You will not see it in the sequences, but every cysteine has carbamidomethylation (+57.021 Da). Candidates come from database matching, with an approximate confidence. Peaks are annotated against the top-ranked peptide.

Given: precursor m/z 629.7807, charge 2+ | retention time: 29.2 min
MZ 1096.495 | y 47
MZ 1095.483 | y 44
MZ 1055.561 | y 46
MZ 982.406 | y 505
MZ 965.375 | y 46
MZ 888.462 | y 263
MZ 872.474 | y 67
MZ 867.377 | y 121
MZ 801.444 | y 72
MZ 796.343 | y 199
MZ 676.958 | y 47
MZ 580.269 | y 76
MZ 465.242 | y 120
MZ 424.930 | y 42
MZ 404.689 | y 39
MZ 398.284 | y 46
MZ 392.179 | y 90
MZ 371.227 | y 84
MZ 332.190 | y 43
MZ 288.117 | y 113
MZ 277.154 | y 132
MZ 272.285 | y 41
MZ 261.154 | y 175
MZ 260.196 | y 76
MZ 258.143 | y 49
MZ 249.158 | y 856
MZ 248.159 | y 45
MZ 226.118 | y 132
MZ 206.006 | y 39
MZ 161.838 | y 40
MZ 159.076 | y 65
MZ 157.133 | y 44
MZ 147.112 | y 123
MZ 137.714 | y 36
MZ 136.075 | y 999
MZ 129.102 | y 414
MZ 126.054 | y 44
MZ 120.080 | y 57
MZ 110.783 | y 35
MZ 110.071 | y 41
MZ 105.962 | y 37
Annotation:
147.112 → y1 +K
261.154 → y2 +N
465.242 → y4 +GF
580.269 → y5 +D
796.343 → y7 +SE
867.377 → y8 +A
982.406 → y9 +D
1095.483 → y10 +I
277.154 → b2 +YI
392.179 → b3 +D
129.102 → y1-18
965.375 → y9-17
249.158 → a2
159.076 → internal-AS
288.117 → internal-ASE
120.080 → immonium F
136.075 → immonium Y
1096.495 → y10 M+1
Top candidate: YIDASEDGFNK (prob. 99%)
PTMs: none; Molecular formula: C55H79N13O21; Monoisotopic mass: 1257.5513 Da; Precursor mass error: -3.6 ppm; Intensity explained: 75%; Backbone bonds with an ion: 8 of 10; Source protein: Spectrin alpha chain, non-erythrocytic 1-like (LOC116308157, A0A6P8J9G7); Protein positions: 412-422; Precursor neutral mass: 1257.547 Da; Residues whose order the peaks leave open: S5-E6, G8-F9

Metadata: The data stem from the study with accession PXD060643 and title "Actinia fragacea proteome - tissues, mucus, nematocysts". The material is from Actinia fragacea. Conditions of this sample: extract: SDT buffer protein extract, trypsin digest. Enzyme used for proteolysis: trypsin. The mass spectrometer was Q Exactive HF.